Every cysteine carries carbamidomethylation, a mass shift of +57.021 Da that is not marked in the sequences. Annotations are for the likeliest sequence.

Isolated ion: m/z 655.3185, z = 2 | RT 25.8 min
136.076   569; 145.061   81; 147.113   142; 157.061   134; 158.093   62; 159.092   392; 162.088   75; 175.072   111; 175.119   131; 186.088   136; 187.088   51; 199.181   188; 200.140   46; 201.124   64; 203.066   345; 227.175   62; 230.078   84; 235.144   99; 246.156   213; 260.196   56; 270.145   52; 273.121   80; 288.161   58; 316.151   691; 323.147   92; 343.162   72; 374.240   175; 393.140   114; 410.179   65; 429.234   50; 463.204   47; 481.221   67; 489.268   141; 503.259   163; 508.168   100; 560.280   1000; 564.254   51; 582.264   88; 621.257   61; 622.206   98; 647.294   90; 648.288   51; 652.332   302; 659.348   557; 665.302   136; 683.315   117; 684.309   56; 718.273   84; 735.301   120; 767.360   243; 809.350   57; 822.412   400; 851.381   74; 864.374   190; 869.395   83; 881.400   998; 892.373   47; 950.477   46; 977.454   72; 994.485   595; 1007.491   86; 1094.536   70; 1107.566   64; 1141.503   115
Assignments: 136.076 (immonium Y), 147.113 (y1), 175.072 (a2), 199.181 (int(II-28)), 203.066 (b2), 227.175 (int(II)), 230.078 (int(ND)), 260.196 (y2), 316.151 (b3), 343.162 (int(IND)), 374.240 (y3), 393.140 (int(NDY)), 429.234 (b4), 489.268 (y4), 508.168 (int(NDYD)), 652.332 (y5), 767.360 (y6), 864.374 (y7-17), 881.400 (y7), 977.454 (y8-17), 994.485 (y8), 1107.566 (y9)
Match: SDIINDYDNIK
Probability: 99%
Modified residues: none
Molecular formula: C56H88N14O22
Monoisotopic mass: 1308.6198 Da
Precursor error: +2.0 ppm
Matched intensity: 49%
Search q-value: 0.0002
Measured neutral mass: 1308.622 Da
Probable co-eluting peptide: NAHSATTWSGQYVGGAEAR, 3+, precursor 654.98. Ions: 175.119 (y1), 186.088 (b2), 246.156 (y2), 323.147 (b3), 410.179 (b4), 503.259 (y5), 560.280 (y6), 582.264 (b6), 659.348 (y7), 683.315 (b7), 822.412 (y8), 869.395 (b8), 1007.491 (y10), 1141.503 (b11)

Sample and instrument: Sample conditions: organism: Plasmodium falciparum; strain: NF54; extract: streptavidin pull-down of biotinylated proteins; method: nanoLC-MS/MS Orbitrap Exploris 480 DDA positive mode. Digestion was done with trypsin. The peptide ions were fragmented by HCD.